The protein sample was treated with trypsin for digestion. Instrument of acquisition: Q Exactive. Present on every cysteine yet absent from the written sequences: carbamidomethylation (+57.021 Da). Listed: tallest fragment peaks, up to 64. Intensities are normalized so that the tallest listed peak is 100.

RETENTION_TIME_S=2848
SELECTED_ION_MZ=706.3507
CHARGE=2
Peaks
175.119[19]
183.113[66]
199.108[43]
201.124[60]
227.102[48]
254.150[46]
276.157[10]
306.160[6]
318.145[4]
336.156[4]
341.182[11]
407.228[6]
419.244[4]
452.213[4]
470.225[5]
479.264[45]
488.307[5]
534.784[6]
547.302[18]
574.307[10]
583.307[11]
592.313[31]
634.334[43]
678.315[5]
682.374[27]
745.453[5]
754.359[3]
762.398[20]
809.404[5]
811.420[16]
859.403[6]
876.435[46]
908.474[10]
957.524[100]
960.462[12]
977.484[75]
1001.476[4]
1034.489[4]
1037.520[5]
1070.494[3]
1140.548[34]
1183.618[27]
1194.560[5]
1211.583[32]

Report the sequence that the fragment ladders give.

Precursor m/z 706.3507, charge 2+, neutral mass 1410.687 Da.

y ions read from the C-terminal end; the starting point is water plus a proton (19.018):
y1 175.119: +156.101 = R
y2 306.160: +131.041 = M
y3 419.244: +113.084 = L/I
y ion 547.302: +128.058 = a gap consistent with Q, or A + G
y ion 634.334: +87.032 = S
y ion 762.398: +128.064 = Q
y ion 876.435: +114.037 = N
y ion 977.484: +101.049 = T
y ion 1140.548: +163.064 = Y
y ion 1211.583: +71.035 = A
What is left from the last y ion to MH+: 200.11 = a gap consistent with L/I + S, or T + V

From these steps alone: {200.11}AYTNQS{128.058}LMR. L = Leu or Ile.

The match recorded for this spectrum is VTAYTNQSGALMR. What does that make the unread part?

VT accounts for the 200.11 gap (calc. 200.116).
GA accounts for the 128.058 gap (calc. 128.059).
The peptide's calculated mass is 1410.693 Da.

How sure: 99%
Peak identities: 175.12 -> y1, 183.11 -> b2-H2O, 201.12 -> b2, 254.15 -> b3-H2O, 306.16 -> y2, 318.15 -> int TAY-H2O, 336.16 -> int TAY, 419.24 -> y3, 547.30 -> y5, 634.33 -> y6, 762.40 -> y7, 859.40 -> y8-NH3, 876.44 -> y8, 960.46 -> y9-NH3, 977.48 -> y9, 1140.55 -> y10, 1194.56 -> y11-NH3, 1211.58 -> y11